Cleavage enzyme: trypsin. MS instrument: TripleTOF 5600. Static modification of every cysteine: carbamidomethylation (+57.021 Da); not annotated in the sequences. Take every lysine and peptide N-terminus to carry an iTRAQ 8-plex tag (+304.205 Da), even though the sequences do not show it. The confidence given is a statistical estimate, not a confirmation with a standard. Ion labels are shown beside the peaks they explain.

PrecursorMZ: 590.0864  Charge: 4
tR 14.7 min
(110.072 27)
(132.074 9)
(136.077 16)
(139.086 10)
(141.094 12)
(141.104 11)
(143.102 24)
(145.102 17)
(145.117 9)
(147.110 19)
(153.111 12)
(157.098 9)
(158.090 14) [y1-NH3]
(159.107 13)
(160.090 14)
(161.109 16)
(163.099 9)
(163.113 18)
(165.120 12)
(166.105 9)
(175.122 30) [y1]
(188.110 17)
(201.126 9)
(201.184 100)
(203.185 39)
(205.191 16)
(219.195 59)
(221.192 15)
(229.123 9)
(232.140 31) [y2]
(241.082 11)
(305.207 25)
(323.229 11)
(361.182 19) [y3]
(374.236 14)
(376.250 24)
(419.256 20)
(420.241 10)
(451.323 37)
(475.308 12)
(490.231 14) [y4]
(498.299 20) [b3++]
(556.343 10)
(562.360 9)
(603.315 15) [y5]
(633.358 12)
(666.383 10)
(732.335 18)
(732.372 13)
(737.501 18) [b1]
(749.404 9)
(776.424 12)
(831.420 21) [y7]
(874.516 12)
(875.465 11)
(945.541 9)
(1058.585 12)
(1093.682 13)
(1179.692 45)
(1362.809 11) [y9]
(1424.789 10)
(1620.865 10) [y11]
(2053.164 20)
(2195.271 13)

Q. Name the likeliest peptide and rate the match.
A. KEEVKVEIEEGR, 99%

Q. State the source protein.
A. SHSP domain-containing protein (Ahy_A07g032017, A0A444YD22), residues 75 to 86.